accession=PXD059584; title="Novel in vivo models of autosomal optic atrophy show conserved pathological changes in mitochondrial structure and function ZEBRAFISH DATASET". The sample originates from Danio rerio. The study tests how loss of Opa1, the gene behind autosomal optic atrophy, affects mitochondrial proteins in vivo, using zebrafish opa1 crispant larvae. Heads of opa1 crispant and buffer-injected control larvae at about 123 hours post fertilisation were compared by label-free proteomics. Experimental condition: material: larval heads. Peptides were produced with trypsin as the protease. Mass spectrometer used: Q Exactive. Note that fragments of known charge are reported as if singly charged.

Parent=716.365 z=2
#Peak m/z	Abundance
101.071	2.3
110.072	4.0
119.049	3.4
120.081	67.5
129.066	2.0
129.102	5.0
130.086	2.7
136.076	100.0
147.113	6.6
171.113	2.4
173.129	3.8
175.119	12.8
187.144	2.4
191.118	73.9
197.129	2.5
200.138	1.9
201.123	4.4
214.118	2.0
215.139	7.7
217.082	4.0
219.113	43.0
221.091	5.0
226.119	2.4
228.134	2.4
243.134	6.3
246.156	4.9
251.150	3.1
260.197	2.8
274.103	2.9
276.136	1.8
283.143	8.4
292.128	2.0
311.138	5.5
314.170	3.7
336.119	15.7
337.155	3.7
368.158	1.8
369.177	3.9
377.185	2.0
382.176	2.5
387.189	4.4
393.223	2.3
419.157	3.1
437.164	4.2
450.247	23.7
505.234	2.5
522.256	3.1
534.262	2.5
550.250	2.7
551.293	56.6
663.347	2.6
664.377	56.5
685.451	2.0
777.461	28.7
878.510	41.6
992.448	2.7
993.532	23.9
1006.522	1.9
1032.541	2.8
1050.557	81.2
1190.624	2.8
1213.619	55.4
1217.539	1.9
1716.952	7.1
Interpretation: AFYGDTLITGFAR
Conf.: 99%
Modifications: none | Cleavages seen: 11 of 12 | Measured neutral mass: 1430.715 Da | Residues the ladder does not order: A1-F2
Annotated peaks:
- 175.12: y1
- 246.16: y2
- 393.22: y3
- 450.25: y4
- 551.29: y5
- 664.38: y6
- 777.46: y7
- 878.51: y8
- 993.53: y9
- 1050.56: y10
- 1213.62: y11
- 219.11: b2
- 382.18: b3
- 534.26: y5-17
- 1032.54: y10-18
- 191.12: a2
- 187.14: TL-28 internal
- 197.13: TL-18 internal
- 215.14: TL internal
- 217.08: DT internal
- 221.09: YG internal
- 274.10: GDT internal
- 276.14: GFA internal
- 283.14: FY-28 internal
- 311.14: FY internal
- 336.12: YGD internal
- 368.16: FYG internal
- 387.19: GDTL internal
- 437.16: YGDT internal
- 120.08: Imm-F
- 136.08: Imm-Y